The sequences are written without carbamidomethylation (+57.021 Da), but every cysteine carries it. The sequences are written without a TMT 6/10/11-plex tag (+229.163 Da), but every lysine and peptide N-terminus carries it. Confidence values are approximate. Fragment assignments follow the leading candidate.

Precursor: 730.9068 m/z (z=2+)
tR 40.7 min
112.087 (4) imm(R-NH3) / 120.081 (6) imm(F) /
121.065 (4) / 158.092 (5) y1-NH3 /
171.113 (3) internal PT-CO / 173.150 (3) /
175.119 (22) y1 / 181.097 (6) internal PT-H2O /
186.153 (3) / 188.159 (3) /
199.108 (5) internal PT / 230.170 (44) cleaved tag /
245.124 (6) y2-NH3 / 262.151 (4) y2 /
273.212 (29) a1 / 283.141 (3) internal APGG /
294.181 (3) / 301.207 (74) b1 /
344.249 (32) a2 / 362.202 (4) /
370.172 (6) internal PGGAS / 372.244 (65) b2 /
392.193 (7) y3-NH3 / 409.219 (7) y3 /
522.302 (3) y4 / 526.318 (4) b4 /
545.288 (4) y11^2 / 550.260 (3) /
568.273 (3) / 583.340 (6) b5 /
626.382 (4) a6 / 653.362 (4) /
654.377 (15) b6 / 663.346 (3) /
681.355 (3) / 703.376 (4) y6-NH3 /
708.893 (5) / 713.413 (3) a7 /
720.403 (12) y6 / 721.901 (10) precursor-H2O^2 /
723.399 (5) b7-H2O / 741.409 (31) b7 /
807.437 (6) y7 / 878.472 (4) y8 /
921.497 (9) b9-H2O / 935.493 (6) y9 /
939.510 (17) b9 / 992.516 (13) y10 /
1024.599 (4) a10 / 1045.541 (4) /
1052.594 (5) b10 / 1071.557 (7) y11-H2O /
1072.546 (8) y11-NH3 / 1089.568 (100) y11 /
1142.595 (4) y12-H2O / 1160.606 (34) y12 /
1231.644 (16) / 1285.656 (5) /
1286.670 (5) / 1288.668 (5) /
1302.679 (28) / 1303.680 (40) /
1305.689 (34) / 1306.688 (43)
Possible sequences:
* AAPGGASPTIFSR (very high, 99%)
PTMs: only the fixed ones; Elemental formula: C62[13C]4H106N17[15N]O19; Calculated monoisotopic mass: 1459.7986 Da; Mass error: +0.3 ppm; Matched intensity: 75%; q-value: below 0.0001; Protein match: Adenosine 5'-monophosphoramidase HINT2 (Hint2, Q9D0S9); Residues: 46-58; Neutral mass: 1459.799 Da

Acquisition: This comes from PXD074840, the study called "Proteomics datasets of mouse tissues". Organism: Mus musculus. Tissue lysis in RIPA, acetone precipitation, trypsin digestion, TMT11plex labelling, ZIC-HILIC glycopeptide enrichment; Vanquish Neo nanoLC, Orbitrap Exploris 240, DDA stepped HCD. The enzyme used for digestion was trypsin. Instrument: Orbitrap Exploris 240 (fragmentation by HCD).